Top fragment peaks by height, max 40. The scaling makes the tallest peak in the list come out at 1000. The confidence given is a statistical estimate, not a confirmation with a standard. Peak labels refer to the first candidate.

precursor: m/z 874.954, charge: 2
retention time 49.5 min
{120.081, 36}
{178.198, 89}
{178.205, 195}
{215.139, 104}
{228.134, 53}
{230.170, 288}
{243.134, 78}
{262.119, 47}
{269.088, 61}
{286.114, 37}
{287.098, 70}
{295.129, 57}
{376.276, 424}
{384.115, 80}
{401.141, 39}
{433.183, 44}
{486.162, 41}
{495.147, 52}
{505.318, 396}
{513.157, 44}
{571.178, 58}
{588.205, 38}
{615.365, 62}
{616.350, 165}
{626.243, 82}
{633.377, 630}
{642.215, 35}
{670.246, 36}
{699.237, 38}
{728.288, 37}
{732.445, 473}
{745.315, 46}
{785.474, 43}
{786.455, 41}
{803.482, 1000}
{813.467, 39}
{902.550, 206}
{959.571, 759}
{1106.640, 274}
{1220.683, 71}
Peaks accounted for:
ion	m/z
y1	376.28
y2	505.32
y3	633.38
y4	732.45
y5	803.48
y6	902.55
y7	959.57
y8	1106.64
y9	1220.68
b2	243.13
y3-H2O	615.37
y3-NH3	616.35
y5-H2O	785.47
y5-NH3	786.46
b6-NH3	626.24
a2	215.14
int(VQ)	228.13
int(NF)	262.12
int(GNN)	286.11
int(DGN)	287.10
int(DGNN)	401.14
int(GNNF)	433.18
imm F	120.08
whole tag	230.17
Call: IEDGNNFGVAVQEK[TMT6plex], high
Formula: C73[13C]4H122N19[15N]O26 | Explained intensity: 85% | Cleavages seen: 10 of 13 | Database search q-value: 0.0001 | Protein's organism: Mus musculus | Observed mass: 1747.893 Da

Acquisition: Sample source (organism): Mus musculus. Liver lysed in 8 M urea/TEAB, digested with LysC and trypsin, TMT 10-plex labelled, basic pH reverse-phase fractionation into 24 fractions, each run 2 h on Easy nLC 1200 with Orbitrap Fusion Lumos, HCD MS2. Experimental condition: run type: fraction series; material: liver; genotype: Hlcs floxed; time: 24 h fasted; tmt mix: eGFP-injected control and iCre-injected Hlcs liver knockout; fraction: 11. Cleavage enzyme: trypsin. Setup: Orbitrap Fusion Lumos, HCD.